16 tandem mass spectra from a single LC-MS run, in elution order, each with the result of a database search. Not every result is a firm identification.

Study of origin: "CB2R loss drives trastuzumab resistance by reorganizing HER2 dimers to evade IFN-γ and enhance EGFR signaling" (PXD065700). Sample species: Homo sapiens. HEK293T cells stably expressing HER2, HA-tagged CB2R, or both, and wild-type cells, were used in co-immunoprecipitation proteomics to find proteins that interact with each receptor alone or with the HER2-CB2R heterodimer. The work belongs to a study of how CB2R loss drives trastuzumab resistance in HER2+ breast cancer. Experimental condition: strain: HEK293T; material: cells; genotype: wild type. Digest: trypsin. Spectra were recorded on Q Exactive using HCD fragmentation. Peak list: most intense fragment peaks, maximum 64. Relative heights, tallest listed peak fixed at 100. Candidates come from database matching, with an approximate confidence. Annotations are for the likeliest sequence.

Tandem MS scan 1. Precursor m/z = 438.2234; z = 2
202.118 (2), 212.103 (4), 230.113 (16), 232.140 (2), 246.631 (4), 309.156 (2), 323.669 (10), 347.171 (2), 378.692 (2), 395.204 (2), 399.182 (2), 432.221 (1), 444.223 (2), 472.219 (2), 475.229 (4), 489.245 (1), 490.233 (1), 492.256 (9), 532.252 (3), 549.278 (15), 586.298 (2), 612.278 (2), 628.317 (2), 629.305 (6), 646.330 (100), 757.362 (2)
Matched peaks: y3+ +GYR 395.20; y4+ +P 492.26; y4++ 246.63; y5+ +G 549.28; y6+ +P 646.33; y6++ 323.67; b2+ +TQ 230.11; y4-NH3+ 475.23; y5-NH3+ 532.25; y6-NH3+ 629.31; y7-NH3+ 757.36; b2-H2O+ 212.10; b3-H2O+ 309.16; a2+ 202.12; int. PGPGY 472.22
First choice: TQPGPGYR
Chance of being right: 0.99
Formula: C38H58N12O12
Intensity explained: 90%
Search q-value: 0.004
Organism: Homo sapiens
Observed mass: 874.432 Da

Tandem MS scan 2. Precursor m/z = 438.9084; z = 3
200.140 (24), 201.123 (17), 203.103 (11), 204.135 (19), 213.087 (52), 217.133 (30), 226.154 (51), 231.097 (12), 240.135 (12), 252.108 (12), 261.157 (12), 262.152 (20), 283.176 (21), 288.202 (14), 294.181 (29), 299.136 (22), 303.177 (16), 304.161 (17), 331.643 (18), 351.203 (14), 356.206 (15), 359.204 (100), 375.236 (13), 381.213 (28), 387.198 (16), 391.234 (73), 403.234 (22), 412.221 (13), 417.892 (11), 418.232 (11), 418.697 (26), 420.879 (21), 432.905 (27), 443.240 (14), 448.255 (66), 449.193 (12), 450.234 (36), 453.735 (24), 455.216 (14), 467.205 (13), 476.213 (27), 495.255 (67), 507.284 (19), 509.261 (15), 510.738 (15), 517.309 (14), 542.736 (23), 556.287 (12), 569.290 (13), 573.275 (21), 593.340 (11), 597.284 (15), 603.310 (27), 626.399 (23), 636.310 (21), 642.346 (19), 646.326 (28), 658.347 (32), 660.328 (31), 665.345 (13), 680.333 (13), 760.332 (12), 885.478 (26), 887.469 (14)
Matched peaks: -
First choice: unassigned
Observed mass: 1313.703 Da

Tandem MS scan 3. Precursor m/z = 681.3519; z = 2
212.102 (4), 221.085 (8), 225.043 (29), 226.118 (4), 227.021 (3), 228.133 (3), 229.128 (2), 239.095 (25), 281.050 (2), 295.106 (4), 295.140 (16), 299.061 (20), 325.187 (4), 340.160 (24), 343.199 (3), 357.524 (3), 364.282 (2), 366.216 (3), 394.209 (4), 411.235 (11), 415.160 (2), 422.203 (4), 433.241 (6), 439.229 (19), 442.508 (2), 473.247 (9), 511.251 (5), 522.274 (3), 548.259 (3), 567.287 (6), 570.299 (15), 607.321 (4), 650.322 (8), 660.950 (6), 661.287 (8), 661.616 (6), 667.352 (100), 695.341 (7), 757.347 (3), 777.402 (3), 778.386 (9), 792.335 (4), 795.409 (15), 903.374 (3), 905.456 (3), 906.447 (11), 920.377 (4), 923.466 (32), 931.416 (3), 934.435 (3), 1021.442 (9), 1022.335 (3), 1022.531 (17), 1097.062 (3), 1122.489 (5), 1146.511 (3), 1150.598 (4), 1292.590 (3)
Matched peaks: y4+ 473.25; y5+ +P 570.30; y6+ +P 667.35; y7+ +Q 795.41; y8+ +Q 923.47; y9+ +V 1022.53; y10+ +Q 1150.60; b2+ +(+57.02)-GP 212.10; b3+ +Q 340.16; b4+ +V 439.23; b5+ +Q 567.29; b6+ +Q 695.34; y6-NH3+ 650.32; y7-H2O+ 777.40; y7-NH3+ 778.39; y8-H2O+ 905.46; y8-NH3+ 906.45; b4-NH3+ 422.20; a4+ 411.24; int. PQ 226.12; int. QV 228.13; int. PQV 325.19
First choice: (+57.02)-GPQVQQPPPSNR
Chance of being right: 0.75
Observed mass: 1360.689 Da

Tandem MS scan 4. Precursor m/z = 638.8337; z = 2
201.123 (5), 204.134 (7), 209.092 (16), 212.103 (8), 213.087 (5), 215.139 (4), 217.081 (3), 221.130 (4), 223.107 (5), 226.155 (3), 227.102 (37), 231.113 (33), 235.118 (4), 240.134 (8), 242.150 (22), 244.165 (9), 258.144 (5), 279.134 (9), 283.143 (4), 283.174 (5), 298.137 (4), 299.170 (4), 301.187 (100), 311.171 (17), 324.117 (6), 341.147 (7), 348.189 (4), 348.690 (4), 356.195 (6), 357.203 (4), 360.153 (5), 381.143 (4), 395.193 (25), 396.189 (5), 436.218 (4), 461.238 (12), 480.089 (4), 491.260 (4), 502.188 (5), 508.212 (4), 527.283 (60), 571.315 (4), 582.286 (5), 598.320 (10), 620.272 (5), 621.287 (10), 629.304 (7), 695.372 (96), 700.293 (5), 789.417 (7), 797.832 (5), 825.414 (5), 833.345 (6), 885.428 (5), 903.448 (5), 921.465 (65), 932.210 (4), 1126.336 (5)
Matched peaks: y1+ +K(+57.02) 204.13; y2+ +P 301.19; y4+ +PE 527.28; y5+ +A 598.32; y6+ +P 695.37; y6++ 348.19; y8+ +PE 921.47; y8++ 461.24; b3+ +GLA 242.15; b4+ +N 356.20; b6+ +PE 582.29; y2-H2O+ 283.17; b5-NH3+ 436.22; int. PE-H2O 209.09; int. NP 212.10; int. PE 227.10; int. EPA 298.14; int. LAN 299.17; int. NPE 341.15; int. PEPA 395.19; int. PEPAPE 621.29
First choice: GLANPEPAPEPK(+57.02)
Chance of being right: 0.45
Close rivals: GLANPEPAPE(+57.02)PK [0.25]
Observed mass: 1275.653 Da

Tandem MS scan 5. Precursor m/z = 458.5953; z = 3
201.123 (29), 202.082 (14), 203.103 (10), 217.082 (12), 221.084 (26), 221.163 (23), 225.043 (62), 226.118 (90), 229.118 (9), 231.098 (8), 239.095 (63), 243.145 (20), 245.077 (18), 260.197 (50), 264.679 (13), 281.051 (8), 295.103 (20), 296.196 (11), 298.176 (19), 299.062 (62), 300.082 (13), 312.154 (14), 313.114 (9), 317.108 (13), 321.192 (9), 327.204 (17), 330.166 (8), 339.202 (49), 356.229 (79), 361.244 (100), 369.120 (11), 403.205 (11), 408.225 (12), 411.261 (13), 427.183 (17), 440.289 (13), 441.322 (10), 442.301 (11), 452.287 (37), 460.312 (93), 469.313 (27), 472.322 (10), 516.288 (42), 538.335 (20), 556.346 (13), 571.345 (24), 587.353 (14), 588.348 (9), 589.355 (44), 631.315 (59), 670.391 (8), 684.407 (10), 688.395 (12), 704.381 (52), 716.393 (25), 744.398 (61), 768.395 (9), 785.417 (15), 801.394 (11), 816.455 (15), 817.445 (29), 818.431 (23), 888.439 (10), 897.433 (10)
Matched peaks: y2+ +IK 260.20; y3+ +T 361.24; y4+ +V 460.31; y5+ +E 589.36; y6+ +D 704.38; y7+ +N 818.43; b2+ +(+57.02)-GK 243.15; b3+ +L 356.23; b4+ +L 469.31; b5+ +S 556.35; b6+ +N 670.39; b7+ +D 785.42; y4-H2O+ 442.30; y5-H2O+ 571.35; y7-NH3+ 801.39; y8-NH3+ 888.44; b2-NH3+ 226.12; b3-NH3+ 339.20; b4-NH3+ 452.29; b5-H2O+ 538.34; b7-NH3+ 768.40; b8-NH3+ 897.43; a4+ 441.32; int. LS 201.12; int. SN 202.08; int. DE-CO 217.08; int. EV 229.12; int. DE 245.08; int. EVT-H2O 312.15; int. SND 317.11; int. EVT 330.17
First choice: (+57.02)-GKLLSNDEVTIK
Chance of being right: 0.65
Close rivals: GK(+57.02)LLSNDEVTIK [0.10]
Observed mass: 1372.764 Da

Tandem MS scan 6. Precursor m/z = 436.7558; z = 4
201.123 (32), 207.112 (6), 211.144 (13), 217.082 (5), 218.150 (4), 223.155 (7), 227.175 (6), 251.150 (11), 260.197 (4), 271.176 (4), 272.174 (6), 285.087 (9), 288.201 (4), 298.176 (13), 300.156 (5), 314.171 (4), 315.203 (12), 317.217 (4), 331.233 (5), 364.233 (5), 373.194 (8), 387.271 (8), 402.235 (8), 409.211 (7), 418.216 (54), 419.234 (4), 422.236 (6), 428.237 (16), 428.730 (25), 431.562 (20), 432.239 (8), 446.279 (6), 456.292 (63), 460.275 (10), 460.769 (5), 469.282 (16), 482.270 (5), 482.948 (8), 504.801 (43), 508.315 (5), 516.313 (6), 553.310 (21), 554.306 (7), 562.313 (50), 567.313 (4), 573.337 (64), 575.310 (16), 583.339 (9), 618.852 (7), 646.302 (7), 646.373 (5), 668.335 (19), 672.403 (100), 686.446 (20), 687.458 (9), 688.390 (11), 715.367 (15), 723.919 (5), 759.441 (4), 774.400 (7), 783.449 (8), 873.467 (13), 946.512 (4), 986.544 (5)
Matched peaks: y2+ +AK 218.15; y3+ +P 315.20; y4+ +S 402.24; y6+ +DE 646.30; y7+ +K 774.40; y8+ +V 873.47; y9+ +I 986.54; y10++ +H 562.31; y11++ +L 618.85; y13++ +PI 723.92; y13+++ 482.95; b2+ +PL 211.14; b3+ +S 298.18; b5+ +PI 508.32; y2-NH3+ 201.12; y8-H2O++ 428.24; y8-NH3++ 428.73; y10-H2O++ 553.31; int. ILH 364.23
First choice: PLSPILHIVKDESPAK
Chance of being right: 0.99
Formula: C80H134N20O23
Intensity explained: 28%
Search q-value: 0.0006
Organism: Homo sapiens
Observed mass: 1742.994 Da

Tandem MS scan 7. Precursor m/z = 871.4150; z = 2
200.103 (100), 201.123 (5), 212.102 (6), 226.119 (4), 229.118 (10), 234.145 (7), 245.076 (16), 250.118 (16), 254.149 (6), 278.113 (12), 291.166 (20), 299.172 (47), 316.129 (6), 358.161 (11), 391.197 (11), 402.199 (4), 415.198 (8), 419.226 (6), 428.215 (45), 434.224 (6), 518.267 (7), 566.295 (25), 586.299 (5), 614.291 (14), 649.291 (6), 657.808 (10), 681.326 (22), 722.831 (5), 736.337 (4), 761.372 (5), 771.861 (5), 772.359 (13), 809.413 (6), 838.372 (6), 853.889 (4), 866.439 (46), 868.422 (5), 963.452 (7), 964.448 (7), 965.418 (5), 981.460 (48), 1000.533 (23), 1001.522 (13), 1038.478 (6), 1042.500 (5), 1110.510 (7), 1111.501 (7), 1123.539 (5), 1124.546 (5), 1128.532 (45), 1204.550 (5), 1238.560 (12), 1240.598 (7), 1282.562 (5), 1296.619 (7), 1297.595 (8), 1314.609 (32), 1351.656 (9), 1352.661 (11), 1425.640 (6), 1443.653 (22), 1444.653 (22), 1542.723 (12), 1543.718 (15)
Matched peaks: y2+ +SK 234.15; y3+ +G 291.17; y4+ +Q 419.23; y5+ +F 566.30; y6+ +D 681.33; y7+ +K 809.41; y8+ +G 866.44; y9+ +D 981.46; y10+ +F 1128.53; y11+ +W 1314.61; y11++ 657.81; y12+ +E 1443.65; y13+ +V 1542.72; y13++ 771.86; b2+ +(+57.02)-AA 200.10; b3+ +V 299.17; b4+ +E 428.22; b5+ +W 614.29; y4-NH3+ 402.20; y9-H2O+ 963.45; y9-NH3+ 964.45; y10-H2O+ 1110.51; y10-NH3+ 1111.50; y11-NH3+ 1297.60; y11-NH3++ 649.29; y12-H2O+ 1425.64; a5+ 586.30; int. VE-CO 201.12; int. VE 229.12; int. EW 316.13; int. KDF 391.20; int. VEW 415.20; y12+ iso1 1444.65; y13+ iso1 1543.72
First choice: (+57.02)-AAVEWFDGKDFQGSK
Chance of being right: 0.75
Observed mass: 1740.815 Da

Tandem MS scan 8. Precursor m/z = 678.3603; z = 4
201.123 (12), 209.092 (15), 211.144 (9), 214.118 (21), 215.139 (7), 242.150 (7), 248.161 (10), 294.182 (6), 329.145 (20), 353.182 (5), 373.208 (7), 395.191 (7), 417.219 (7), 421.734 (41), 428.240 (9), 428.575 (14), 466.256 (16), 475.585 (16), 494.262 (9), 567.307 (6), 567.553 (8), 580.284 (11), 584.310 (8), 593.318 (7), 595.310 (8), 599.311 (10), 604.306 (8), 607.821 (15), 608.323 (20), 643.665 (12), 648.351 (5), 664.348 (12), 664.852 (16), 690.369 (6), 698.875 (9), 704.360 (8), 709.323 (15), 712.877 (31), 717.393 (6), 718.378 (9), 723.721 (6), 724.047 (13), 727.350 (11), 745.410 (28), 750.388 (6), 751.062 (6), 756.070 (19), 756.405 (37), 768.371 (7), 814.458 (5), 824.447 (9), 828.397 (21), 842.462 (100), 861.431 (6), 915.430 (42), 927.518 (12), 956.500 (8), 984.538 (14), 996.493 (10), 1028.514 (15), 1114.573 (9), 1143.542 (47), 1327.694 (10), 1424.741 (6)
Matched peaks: y2+ +TK 248.16; y6+ 648.35; y7+ +P 745.41; y7++ 373.21; y8+ +P 842.46; y8++ 421.73; y9+ +N 956.50; y15+++ 584.31; b4+ 494.26; b11++ 698.88; y8-H2O+ 824.45; int. PPAE 395.19; int. PPAEVT 595.31
First choice: (+57.02)-EPLPPIQQHIWNMLNPPAEVTTK
Chance of being right: 0.20
Close rivals: EPLPPIQQH(+57.02)IWNMLNPPAEVTTK [0.05]
Observed mass: 2709.412 Da

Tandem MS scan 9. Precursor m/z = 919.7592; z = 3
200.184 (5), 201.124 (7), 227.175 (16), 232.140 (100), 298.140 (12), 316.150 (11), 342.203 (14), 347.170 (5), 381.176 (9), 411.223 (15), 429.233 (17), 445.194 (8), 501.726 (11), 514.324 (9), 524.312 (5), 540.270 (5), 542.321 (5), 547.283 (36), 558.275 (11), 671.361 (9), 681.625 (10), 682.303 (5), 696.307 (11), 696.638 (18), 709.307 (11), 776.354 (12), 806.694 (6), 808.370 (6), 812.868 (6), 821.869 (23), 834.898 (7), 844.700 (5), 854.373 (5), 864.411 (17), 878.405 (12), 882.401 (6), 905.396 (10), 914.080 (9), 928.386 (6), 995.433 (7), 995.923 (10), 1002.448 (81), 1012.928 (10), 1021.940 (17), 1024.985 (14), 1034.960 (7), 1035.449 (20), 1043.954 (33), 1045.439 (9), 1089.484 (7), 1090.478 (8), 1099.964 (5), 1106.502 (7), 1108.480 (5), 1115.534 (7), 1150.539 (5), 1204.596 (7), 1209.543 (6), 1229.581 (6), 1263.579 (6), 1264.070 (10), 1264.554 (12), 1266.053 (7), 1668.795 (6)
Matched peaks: y2+ +GR 232.14; y3+ +D 347.17; y5+ +TV 547.28; y7+ +ND 776.35; y8+ +E 905.40; y9+ +P 1002.45; y9++ 501.73; y10+ +I 1115.53; y10++ 558.28; y11+ +N 1229.58; y16+ 1668.80; y16++ 834.90; y19++ +PGE(+37.95) 995.43; y20++ +P 1043.95; y21++ +E 1108.48; y24++ +DSL 1266.05; b2+ +LL 227.18; b3+ +D 342.20; b4+ +S 429.23; b5+ +L 542.32; b6+ +E 671.36; b10+ 1089.48; y20-H2O++ 1034.96; y20-NH3++ 1035.45; y21-NH3++ 1099.96; b4-H2O+ 411.22; b5-H2O+ 524.31; a5+ 514.32; precursor-NH3+++ 914.08; int. SL 201.12; int. LDS-H2O 298.14; int. LDS 316.15; int. EPPG 381.18; int. DSLE 445.19; b10+ iso1 1090.48
First choice: LLDSLEPPGEPGPSTNIPENDTVDGR + a calcium ion in place of two protons (+37.947 Da) (site open)
Chance of being right: 0.90
Organism: Homo sapiens
Observed mass: 2756.256 Da

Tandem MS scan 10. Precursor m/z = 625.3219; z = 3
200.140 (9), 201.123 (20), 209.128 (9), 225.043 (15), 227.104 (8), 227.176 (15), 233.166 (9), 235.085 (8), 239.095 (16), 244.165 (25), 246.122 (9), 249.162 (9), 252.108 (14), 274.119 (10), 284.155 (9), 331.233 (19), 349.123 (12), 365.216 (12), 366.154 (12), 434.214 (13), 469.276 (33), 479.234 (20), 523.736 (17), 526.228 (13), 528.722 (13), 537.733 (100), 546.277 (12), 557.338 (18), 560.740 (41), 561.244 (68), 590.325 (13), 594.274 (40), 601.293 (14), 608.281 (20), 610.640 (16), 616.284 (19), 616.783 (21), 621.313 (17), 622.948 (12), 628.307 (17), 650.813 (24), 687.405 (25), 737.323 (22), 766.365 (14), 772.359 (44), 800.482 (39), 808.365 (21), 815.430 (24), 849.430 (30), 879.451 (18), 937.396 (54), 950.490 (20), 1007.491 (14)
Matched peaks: y3+ +AIK 331.23; y6+ +LQD 687.41; y7+ +L 800.48; y8++ +H 469.28; b2+ +H(+57.02)G 252.11; b3+ +N 366.15; b4+ +L 479.23; b5+ +E 608.28; b6+ +E 737.32; b7+ +A 808.37; b8+ +E 937.40; b9++ +H 537.73; b10++ +L 594.27; b11++ +L 650.81; b13++ +QD 772.36; b3-NH3+ 349.12; b9-H2O++ 528.72; int. LL 227.18
First choice: H(+57.02)GNLEEAEHLLQDAIK
Chance of being right: 0.50
Close rivals: (+57.02)-HGNLEEAEHLLQDAIK [0.20]
Observed mass: 1872.944 Da

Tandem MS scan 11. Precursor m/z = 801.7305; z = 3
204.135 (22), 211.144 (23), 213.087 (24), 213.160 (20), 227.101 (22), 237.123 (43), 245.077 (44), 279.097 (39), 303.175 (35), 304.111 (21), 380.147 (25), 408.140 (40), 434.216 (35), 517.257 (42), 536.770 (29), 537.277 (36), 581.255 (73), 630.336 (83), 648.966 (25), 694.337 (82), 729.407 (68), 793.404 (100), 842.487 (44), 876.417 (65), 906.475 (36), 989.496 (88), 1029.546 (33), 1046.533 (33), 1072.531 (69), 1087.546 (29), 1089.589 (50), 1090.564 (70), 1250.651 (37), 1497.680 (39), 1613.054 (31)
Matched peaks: y2+ +QR 303.18; y3+ +M 434.22; y4+ +M(+15.99) 581.26; y5+ +L 694.34; y6+ +V 793.40; y7+ +L 906.48; b2+ +IP 211.14; b7+ 876.42; b8+ +I 989.50; b9+ +T 1090.56; b12+ +YDE 1497.68; y4-CH4SO+ 517.26; y5-CH4SO+ 630.34; y6-CH4SO+ 729.41; y7-CH4SO+ 842.49; b9-H2O+ 1072.53; b9-H2O++ 536.77; int. LV 213.16; int. ED 245.08; int. YD 279.10; int. TYD 380.15; int. YDE 408.14
First choice: IPIH(+57.02)NEDITYDELVLM(+15.99)MQR
Chance of being right: 0.30
Close rivals: IPIHNE(+57.02)DITYDELVLM(+15.99)MQR [0.20]; IPIHNED(+57.02)ITYDELVLM(+15.99)MQR [0.15]
Observed mass: 2402.170 Da

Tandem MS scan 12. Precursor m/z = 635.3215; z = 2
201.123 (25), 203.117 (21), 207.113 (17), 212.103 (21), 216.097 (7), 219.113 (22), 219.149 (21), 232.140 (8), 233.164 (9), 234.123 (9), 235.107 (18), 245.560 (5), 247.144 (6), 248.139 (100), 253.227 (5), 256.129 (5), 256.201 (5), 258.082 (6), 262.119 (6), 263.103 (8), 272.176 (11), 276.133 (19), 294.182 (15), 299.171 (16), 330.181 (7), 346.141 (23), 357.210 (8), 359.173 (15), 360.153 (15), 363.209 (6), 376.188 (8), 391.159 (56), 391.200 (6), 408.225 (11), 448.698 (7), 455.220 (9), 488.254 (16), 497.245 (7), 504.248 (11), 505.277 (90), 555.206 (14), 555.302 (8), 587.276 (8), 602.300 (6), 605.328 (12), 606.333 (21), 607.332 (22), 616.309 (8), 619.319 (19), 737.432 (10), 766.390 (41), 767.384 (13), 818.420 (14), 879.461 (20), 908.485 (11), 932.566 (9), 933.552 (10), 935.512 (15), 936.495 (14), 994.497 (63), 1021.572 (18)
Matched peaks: y2+ +FK 294.18; y3+ +N 408.23; y4+ +P 505.28; y5+ +N 619.32; y6+ +F 766.39; y7+ +L 879.46; y8+ +D 994.50; b2+ +(+57.02)-AF 276.13; b3+ +D 391.16; b4+ +L 504.25; y3-NH3+ 391.20; y4-NH3+ 488.25; y5-NH3+ 602.30; a2+ 248.14; int. NP 212.10; int. FN-CO 234.12; int. FD-CO 235.11; int. FN 262.12; int. FD 263.10; int. FNP 359.17; int. FDL 376.19
First choice: (+57.02)-AFDLFNPNFK
Chance of being right: 0.70
Observed mass: 1268.628 Da

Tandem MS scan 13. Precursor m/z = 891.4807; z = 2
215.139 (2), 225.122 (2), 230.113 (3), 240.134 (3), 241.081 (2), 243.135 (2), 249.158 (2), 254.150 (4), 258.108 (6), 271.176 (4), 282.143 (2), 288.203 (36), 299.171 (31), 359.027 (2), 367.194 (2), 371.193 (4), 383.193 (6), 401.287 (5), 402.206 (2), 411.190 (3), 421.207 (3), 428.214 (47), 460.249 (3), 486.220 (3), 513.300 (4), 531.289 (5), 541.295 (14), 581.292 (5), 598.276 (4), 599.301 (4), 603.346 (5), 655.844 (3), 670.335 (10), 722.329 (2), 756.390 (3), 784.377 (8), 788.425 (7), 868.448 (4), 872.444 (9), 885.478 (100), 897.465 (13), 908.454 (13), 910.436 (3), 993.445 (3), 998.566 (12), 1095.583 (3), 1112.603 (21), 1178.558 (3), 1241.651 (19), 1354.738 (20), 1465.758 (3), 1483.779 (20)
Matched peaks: y2+ +LR 288.20; y4+ +GD 460.25; y5+ +A 531.29; y8+ +GSL 788.43; y9+ +P 885.48; y10+ +L 998.57; y11+ +N 1112.60; y12+ +E 1241.65; y13+ +L 1354.74; y14+ +E 1483.78; b2+ +(+57.02)-IQ 299.17; b3+ +E 428.21; b4+ +L 541.30; b5+ +E 670.34; b6+ +N 784.38; b7+ +L 897.47; y9-NH3+ 868.45; y11-NH3+ 1095.58; y14-H2O+ 1465.76; b2-NH3+ 282.14; b3-NH3+ 411.19; a2+ 271.18; a4+ 513.30; a6+ 756.39; int. EL-CO 215.14; int. EL-H2O 225.12; int. QE-CO 230.11; int. EL 243.14; int. QE 258.11; int. QEL 371.19; int. ELEN 486.22
First choice: (+57.02)-IQELENLPGSLAGDLR
Chance of being right: 0.75
Observed mass: 1780.947 Da

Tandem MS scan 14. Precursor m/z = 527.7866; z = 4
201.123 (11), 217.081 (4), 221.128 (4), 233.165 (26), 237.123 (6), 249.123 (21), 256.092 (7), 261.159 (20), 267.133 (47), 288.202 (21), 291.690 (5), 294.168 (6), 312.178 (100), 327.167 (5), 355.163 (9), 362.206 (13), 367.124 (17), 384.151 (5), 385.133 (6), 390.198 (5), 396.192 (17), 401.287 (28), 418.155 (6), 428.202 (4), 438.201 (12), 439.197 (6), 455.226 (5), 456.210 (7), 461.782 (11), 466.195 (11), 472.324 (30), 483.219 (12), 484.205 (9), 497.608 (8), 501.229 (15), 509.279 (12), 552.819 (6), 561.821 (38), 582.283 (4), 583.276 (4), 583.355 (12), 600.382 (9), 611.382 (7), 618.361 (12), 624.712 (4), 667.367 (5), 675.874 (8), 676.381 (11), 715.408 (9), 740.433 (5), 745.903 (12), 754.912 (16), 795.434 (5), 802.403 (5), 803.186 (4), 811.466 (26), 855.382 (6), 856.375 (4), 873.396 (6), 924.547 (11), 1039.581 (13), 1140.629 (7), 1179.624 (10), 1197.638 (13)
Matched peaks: y2+ +HR 312.18; y7++ 461.78; y9++ +AE 561.82; y10++ +I 618.36; y11++ +D 675.87; y13++ +GT 754.91; b5+ 501.23; b9+ 873.40; y2-H2O+ 294.17; y9-H2O++ 552.82; y11-NH3++ 667.37; y13-H2O++ 745.90; y14-H2O++ 795.43; b4-H2O+ 384.15; b4-NH3+ 385.13; b5-H2O+ 483.22; b5-NH3+ 484.21; b6-H2O+ 582.28; b6-NH3+ 583.28; b9-H2O+ 855.38; b9-NH3+ 856.38; y11++ iso1 676.38
First choice: QN(+0.98)GTVVGTDIAELLLRDHR
Chance of being right: 0.90
Formula: C89H150N28O31
Intensity explained: 37%
Organism: Homo sapiens
Observed mass: 2107.117 Da

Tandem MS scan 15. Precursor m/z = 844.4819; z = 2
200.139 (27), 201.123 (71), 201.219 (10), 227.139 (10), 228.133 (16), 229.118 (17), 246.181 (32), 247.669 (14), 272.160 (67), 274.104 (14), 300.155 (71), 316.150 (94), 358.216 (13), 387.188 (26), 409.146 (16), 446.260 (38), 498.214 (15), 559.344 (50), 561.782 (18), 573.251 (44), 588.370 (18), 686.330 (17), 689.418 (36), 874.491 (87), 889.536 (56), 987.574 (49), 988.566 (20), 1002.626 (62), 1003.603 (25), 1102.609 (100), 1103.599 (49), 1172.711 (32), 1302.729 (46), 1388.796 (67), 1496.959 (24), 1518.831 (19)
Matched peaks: y2+ +VK 246.18; y5+ +TQL 588.37; y6+ +T 689.42; y8+ +SL 889.54; y9+ +L 1002.63; y13+ 1388.80; b2+ +(+57.02)-IE 300.16; b3+ +S 387.19; b5+ +EG 573.25; b6+ +L 686.33; b4-H2O+ 498.21; a2+ 272.16; int. SEG 274.10
First choice: (+57.02)-IESEGLLSLTTQLVK
Chance of being right: 0.55
Close rivals: IE(+57.02)SEGLLSLTTQLVK [0.15]
Observed mass: 1686.949 Da

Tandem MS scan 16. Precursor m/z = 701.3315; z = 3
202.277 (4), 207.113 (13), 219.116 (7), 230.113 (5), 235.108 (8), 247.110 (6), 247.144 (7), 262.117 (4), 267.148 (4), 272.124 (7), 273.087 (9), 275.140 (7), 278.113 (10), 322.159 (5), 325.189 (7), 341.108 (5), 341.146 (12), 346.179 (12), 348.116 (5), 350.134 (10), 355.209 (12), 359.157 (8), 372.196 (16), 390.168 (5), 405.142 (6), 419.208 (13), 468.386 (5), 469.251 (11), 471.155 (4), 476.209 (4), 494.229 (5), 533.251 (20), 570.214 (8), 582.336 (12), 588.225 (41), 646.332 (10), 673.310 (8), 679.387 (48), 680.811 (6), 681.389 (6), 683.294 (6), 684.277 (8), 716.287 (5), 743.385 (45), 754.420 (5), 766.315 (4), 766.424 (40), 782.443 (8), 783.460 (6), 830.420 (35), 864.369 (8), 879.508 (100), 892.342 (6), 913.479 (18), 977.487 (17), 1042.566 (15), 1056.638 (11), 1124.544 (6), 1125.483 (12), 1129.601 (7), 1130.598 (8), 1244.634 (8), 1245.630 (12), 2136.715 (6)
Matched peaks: y2+ +M(+15.99)R 322.16; y3+ +P 419.21; y4+ +N 533.25; y5+ +L 646.33; y6+ +P 743.39; y6++ 372.20; y7+ +S 830.42; y8+ +F 977.49; y9+ +F 1124.54; b2+ +(+57.02)-AT 230.11; b3+ +E 359.16; b5+ +ND 588.23; b7+ +IY 864.37; b9+ +NF 1125.48; y3-CH4SO+ 355.21; y4-CH4SO+ 469.25; y5-CH4SO+ 582.34; y6-CH4SO+ 679.39; y7-CH4SO+ 766.42; b3-H2O+ 341.15; b5-H2O+ 570.21; b6-H2O+ 683.29; b6-NH3+ 684.28; int. PLN 325.19
First choice: (+57.02)-ATENDIYNFFSPLNPM(+15.99)R
Chance of being right: 0.70
Observed mass: 2100.973 Da